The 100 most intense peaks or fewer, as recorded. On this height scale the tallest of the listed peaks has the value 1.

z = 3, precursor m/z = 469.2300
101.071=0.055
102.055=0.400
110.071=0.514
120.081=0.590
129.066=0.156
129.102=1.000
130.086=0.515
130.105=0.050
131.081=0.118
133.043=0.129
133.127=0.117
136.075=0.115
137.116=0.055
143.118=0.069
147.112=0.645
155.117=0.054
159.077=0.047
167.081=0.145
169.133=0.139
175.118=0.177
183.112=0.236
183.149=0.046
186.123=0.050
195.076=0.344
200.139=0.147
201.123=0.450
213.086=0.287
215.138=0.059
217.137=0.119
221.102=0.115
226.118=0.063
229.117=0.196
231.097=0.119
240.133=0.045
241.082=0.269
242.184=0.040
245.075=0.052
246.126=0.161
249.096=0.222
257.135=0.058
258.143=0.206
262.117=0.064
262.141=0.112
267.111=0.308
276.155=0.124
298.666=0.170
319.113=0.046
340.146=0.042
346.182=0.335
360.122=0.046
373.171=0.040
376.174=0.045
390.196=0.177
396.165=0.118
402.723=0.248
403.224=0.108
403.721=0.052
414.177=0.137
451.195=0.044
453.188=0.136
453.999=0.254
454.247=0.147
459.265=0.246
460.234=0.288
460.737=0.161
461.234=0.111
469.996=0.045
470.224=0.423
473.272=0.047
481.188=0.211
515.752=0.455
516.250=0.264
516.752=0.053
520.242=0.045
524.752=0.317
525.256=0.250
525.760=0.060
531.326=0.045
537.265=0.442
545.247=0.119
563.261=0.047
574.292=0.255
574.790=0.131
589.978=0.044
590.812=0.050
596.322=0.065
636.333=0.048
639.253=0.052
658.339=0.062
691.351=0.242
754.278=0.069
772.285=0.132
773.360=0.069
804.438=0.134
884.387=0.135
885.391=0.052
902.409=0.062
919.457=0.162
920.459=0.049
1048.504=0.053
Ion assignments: 147.112 [y1+ +K], 262.141 [y2+ +D], 531.326 [y4+ +RL], 691.351 [y5+ +C(+57.02)], 346.182 [y5++], 804.438 [y6+ +L], 402.723 [y6++], 919.457 [y7+ +D], 460.234 [y7++], 1048.504 [y8+ +E], 524.752 [y8++], 574.292 [y9++ +V], 129.102 [y1-H2O+], 130.086 [y1-NH3+], 515.752 [y8-H2O++], 241.082 [b2-H2O+], 340.146 [b3-H2O+], 102.055 [a1+], 231.097 [a2+], 545.247 [internal DLC(+57.02)R], 133.043 [Imm-C(cam)], 130.105 [y1-H2O+ 13C], 403.224 [y6++ 13C], 460.737 [y7++ 13C], 461.234 [y7++ 13C2], 516.250 [y8-H2O++ 13C], 516.752 [y8-H2O++ 13C2], 525.256 [y8++ 13C], 525.760 [y8++ 13C2], 574.790 [y9++ 13C], 920.459 [y7+ 13C]
ID: EEVEDLC(+57.02)RLDK (prob. 90%)
Calculated mass: 1404.6555 Da
Share of listed intensity explained: 43%
Bond coverage: 8 of 10
Measured neutral mass: 1404.668 Da
Residues whose order the peaks leave open: R8-L9

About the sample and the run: Organism of origin: Homo sapiens. Sample details: material: cultured cells; fraction: HILIC fraction 12. Proteolytic enzyme: trypsin. Frag. method: HCD.